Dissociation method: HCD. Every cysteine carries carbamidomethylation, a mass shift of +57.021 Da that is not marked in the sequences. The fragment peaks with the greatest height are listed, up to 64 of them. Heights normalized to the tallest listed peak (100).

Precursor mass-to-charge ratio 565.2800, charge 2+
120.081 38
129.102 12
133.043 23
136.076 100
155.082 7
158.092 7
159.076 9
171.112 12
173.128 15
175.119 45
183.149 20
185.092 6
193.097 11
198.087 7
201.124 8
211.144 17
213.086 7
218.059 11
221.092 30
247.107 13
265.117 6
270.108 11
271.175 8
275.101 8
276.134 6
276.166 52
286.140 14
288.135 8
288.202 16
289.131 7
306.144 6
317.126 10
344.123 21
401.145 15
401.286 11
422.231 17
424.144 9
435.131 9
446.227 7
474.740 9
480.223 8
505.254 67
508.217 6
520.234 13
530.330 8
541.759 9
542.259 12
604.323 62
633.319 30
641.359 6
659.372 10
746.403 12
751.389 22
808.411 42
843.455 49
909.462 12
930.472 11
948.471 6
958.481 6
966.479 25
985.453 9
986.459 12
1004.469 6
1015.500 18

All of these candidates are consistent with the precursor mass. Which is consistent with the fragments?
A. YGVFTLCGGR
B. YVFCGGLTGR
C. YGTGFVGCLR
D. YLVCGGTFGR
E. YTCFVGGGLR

C, which is YGTGFVGCLR. Matched b and y ions: 4 for A, 2 for B, 9 for C, 2 for D and 4 for E.

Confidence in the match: 0.90
Assigned peaks: 120.081 imm F; 133.043 imm C(cam); 136.076 imm Y; 158.092 y1-17; 159.076 int GT; 175.119 y1; 193.097 a2; 218.059 int GC; 221.092 b2; 271.175 y2-17; 288.135 int TGF-18; 288.202 y2; 306.144 int TGF; 317.126 int VGC; 446.227 y8-18(2+); 474.740 y9-18(2+); 505.254 y4; 508.217 b5-18; 604.323 y5; 751.389 y6; 808.411 y7; 909.462 y8; 948.471 y9-18; 966.479 y9